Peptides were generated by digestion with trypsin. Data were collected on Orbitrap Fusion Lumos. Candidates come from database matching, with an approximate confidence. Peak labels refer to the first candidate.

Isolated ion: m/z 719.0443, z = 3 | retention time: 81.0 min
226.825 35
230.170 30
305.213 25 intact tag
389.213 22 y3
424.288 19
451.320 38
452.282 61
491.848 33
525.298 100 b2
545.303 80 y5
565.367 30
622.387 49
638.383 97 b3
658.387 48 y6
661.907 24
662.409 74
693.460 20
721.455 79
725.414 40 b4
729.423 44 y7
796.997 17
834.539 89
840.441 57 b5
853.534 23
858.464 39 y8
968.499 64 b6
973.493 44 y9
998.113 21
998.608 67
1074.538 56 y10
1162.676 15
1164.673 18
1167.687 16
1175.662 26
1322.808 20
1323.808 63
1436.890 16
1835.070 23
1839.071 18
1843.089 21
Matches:
1. [TMTpro]-GYISDQLTDEAIGVVDR 99%
Mods: a TMTpro tag on the N-terminus
Chemical formula: C87[13C]7H152N22[15N]2O33
Explained intensity: 43%
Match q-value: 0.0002
Precursor neutral mass: 2154.111 Da
Order taken from the database: G1-Y2, G13-V14, V15-R17
Probable co-eluting peptide: [TMTpro]-FLGVLPEDVK[TMTpro]K[TMTpro]/3 at m/z 719.79, with y1 451.32, b2 565.37, b3 622.39, b4 721.46, b5 834.54, b8 1175.66, y6 1323.81, y7 1436.89